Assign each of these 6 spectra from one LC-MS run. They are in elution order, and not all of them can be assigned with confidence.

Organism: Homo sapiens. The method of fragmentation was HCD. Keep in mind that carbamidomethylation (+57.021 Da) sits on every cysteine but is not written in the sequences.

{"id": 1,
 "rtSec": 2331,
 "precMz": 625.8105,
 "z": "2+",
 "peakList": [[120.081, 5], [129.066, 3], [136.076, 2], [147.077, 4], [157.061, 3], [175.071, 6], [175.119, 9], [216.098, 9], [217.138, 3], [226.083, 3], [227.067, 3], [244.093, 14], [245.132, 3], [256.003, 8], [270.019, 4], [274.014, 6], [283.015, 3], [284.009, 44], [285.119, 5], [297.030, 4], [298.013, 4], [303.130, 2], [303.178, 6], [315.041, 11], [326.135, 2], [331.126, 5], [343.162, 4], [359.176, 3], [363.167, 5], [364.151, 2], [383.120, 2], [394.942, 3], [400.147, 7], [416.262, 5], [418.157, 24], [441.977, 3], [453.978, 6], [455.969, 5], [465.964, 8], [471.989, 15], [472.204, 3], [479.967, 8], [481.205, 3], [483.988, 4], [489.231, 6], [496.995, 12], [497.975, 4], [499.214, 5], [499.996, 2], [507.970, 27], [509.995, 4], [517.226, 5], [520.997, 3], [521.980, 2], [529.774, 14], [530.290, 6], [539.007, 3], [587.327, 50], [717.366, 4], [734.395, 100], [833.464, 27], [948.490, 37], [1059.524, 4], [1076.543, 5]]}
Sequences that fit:
- SSQDVFGNLQR, very strong
Precursor error: +1.1 ppm | Explained intensity: 61% | Cleavages seen: 8 of 10 | Organism: Homo sapiens | Order not shown by the fragments: G7-N8
Identified fragments: y1 at 175.119 | y2 at 303.178 | y3 at 416.262 | y5 at 587.327 | y6 at 734.395 | y7 at 833.464 | y8 at 948.490 | y9 at 1076.543 | b2 at 175.071 | b3 at 303.130 | b4 at 418.157 | b5 at 517.226 | y6-NH3 at 717.366 | y9-NH3 at 1059.524 | y9-H2O²⁺ at 529.774 | b2-H2O at 157.061 | b3-H2O at 285.119 | b4-H2O at 400.147 | b5-H2O at 499.214 | a2 at 147.077 | a5 at 489.231 | int SQ at 216.098 | int QD at 244.093 | int SQD at 331.126 | int QDV at 343.162 | immonium F at 120.081

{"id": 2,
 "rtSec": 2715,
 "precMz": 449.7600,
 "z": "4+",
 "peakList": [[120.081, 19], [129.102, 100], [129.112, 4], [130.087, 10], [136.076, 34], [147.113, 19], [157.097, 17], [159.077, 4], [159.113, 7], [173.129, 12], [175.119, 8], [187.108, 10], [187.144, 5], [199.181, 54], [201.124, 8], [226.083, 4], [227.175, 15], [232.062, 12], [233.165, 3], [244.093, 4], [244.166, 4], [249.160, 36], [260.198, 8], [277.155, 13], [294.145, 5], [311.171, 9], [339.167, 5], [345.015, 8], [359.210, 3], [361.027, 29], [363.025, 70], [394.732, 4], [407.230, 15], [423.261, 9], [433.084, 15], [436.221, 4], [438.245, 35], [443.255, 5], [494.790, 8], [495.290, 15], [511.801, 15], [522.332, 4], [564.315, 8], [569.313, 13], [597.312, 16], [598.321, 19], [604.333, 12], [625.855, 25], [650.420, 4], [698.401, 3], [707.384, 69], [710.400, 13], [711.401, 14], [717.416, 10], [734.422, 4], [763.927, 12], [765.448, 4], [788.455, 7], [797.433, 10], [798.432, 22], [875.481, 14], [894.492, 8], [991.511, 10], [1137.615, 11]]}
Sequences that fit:
- GVLLYLDKEDKVYLK, very strong
Precursor error: -1.2 ppm | Explained intensity: 38% | Cleavages seen: 13 of 14 | Organism: Homo sapiens | Order not shown by the fragments: G1-V2
Identified fragments: y1 at 147.113 | y2 at 260.198 | y3 at 423.261 | y4 at 522.332 | y5 at 650.420 | y6 at 765.448 | y7 at 894.492 | y8²⁺ at 511.801 | y9 at 1137.615 | y9²⁺ at 569.313 | y10²⁺ at 625.855 | y11²⁺ at 707.384 | y12²⁺ at 763.927 | b2 at 157.097 | y1-NH3 at 130.087 | b8-NH3²⁺ at 443.255 | a2 at 129.102 | immonium Y at 136.076

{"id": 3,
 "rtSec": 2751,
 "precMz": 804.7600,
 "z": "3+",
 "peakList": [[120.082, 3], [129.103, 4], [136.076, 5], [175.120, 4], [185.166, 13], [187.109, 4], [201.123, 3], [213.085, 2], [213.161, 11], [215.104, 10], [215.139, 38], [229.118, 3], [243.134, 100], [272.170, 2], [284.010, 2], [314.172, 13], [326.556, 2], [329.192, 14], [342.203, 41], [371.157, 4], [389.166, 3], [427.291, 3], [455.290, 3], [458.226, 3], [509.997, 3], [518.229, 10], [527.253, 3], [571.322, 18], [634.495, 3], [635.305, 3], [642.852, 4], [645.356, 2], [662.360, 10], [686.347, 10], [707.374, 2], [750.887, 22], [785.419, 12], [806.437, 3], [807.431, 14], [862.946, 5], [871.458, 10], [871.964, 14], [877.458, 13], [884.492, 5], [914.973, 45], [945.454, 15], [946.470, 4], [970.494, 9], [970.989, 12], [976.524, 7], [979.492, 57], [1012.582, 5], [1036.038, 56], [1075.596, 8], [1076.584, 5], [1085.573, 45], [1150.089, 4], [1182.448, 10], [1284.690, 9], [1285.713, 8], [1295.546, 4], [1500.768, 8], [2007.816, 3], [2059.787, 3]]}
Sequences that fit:
- LEVLESQLSEGSQKHASLQ[+0.9840]KSI, very strong
Precursor error: +1.6 ppm | Explained intensity: 70% | Cleavages seen: 12 of 21 | Organism: Homo sapiens | Order not shown by the fragments: G11-Q13, H15-I22
Identified fragments: y8 at 884.492 | y9 at 1012.582 | y12 at 1284.690 | y12²⁺ at 642.852 | y13²⁺ at 707.374 | y14 at 1500.768 | y14²⁺ at 750.887 | y15²⁺ at 807.431 | y16²⁺ at 871.458 | y17²⁺ at 914.973 | y18²⁺ at 979.492 | y19²⁺ at 1036.038 | y20²⁺ at 1085.573 | y21²⁺ at 1150.089 | b2 at 243.134 | b3 at 342.203 | b4 at 455.290 | y2-H2O at 201.123 | y16-NH3²⁺ at 862.946 | y18-H2O²⁺ at 970.494 | y18-NH3²⁺ at 970.989 | a2 at 215.139 | a4 at 427.291 | int VL-CO at 185.166 | int VL at 213.161 | int EV at 229.118 | int LESQ at 458.226 | y16²⁺+i at 871.964

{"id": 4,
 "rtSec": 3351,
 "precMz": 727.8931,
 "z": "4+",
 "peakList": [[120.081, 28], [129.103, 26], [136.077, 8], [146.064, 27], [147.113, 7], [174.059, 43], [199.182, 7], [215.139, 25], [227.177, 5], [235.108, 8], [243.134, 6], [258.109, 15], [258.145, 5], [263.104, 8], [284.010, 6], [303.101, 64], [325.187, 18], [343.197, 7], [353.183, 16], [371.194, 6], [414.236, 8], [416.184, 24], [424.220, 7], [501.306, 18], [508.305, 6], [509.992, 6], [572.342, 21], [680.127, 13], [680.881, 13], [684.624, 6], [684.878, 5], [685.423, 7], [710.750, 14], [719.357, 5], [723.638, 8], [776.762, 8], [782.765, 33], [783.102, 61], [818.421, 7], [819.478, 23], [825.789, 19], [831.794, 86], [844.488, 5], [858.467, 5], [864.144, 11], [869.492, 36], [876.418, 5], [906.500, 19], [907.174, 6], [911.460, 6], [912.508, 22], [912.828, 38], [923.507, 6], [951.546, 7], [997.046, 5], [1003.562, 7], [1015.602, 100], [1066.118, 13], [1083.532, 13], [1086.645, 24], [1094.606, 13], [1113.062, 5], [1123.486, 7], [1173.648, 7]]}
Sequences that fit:
- [+42.0106]-MEIFSETKDVFQLKDLEKIAPKEK, strong
Precursor error: +4.4 ppm | Explained intensity: 55% | Cleavages seen: 10 of 23 | Organism: Homo sapiens | Order not shown by the fragments: S5-E6, T7-D9, V10-K18, P21-E23
Identified fragments: y1 at 147.113 | y4 at 501.306 | y5 at 572.342 | y6 at 685.423 | y18³⁺ at 710.750 | y20²⁺ at 1173.648 | y20³⁺ at 782.765 | y21³⁺ at 831.794 | y22³⁺ at 869.492 | y23³⁺ at 912.508 | y23⁴⁺ at 684.624 | b1 at 174.059 | b2 at 303.101 | b3 at 416.184 | b9 at 1123.486 | y1-H2O at 129.103 | y2-H2O at 258.145 | a1 at 146.064 | prec-NH3⁴⁺ at 723.638 | int EI-CO at 215.139 | int FS at 235.108 | int EI at 243.134 | int KDV at 343.197 | immonium F at 120.081 | y23⁴⁺+i at 684.878 | y20³⁺+i at 783.102

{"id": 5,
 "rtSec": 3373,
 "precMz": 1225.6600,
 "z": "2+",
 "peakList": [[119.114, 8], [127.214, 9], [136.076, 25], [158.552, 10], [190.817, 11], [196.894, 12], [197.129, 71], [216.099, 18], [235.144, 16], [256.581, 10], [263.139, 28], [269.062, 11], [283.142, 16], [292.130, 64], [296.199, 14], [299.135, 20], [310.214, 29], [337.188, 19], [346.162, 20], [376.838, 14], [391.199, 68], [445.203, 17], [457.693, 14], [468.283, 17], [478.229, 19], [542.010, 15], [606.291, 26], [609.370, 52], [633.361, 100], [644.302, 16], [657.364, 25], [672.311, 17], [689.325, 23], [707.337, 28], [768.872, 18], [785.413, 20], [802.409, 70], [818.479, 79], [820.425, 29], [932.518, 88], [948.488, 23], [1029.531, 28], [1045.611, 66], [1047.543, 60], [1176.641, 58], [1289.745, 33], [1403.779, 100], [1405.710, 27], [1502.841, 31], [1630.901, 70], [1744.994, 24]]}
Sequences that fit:
- VYQSQTIQVNLMLNGKPVISAF, very strong
Precursor error: +0.6 ppm | Explained intensity: 78% | Cleavages seen: 14 of 21 | Organism: Homo sapiens | Order not shown by the fragments: V1-Y2, G15-K16, P17-F22
Identified fragments: y6 at 633.361 | y8 at 818.479 | y9 at 932.518 | y10 at 1045.611 | y11 at 1176.641 | y12 at 1289.745 | y13 at 1403.779 | y14 at 1502.841 | y15 at 1630.901 | b2 at 263.139 | b3 at 391.199 | b4 at 478.229 | b5 at 606.291 | b6 at 707.337 | b7 at 820.425 | b8 at 948.488 | b9 at 1047.543 | b12 at 1405.710 | b6-H2O at 689.325 | b7-H2O at 802.409 | b9-H2O at 1029.531 | a2 at 235.144 | int PV at 197.129 | int QS at 216.099 | int YQ at 292.130 | int PVI at 310.214 | int QSQT at 445.203 | int PVISA at 468.283 | immonium Y at 136.076

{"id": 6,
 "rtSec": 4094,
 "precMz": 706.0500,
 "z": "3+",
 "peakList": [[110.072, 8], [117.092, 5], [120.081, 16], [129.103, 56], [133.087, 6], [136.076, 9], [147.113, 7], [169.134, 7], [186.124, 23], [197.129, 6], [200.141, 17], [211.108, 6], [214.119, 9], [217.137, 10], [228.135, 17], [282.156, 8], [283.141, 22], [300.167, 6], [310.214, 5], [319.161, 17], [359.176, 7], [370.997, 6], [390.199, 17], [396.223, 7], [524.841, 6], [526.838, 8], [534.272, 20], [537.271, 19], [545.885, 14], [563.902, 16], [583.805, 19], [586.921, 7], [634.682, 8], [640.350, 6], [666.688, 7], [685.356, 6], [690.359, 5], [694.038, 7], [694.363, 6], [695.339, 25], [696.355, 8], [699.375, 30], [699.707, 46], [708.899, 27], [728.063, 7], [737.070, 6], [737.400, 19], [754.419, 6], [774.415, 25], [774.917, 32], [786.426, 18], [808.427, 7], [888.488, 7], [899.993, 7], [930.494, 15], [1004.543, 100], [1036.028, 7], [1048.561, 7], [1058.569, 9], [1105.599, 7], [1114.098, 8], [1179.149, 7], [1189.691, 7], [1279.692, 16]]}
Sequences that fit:
- IQVN[+0.9840]LMLNGKPVISAFAGDK, weak
- IQ[+0.9840]VNLMLNGKPVISAFAGDK, very weak
- IQVNLMLN[+0.9840]GKPVISAFAGDK, very weak
Organism: Homo sapiens
Identified fragments (top candidate): y1 at 147.113 | y3 at 319.161 | y4 at 390.199 | y5 at 537.271 | y7 at 695.339 | y8 at 808.427 | y10 at 1004.543 | y14²⁺ at 708.899 | y15²⁺ at 774.415 | y17²⁺ at 888.488 | y1-H2O at 129.103 | int NGK at 300.167 | int PVI at 310.214 | int MLN at 359.176 | immonium F at 120.081 | y15²⁺+i at 774.917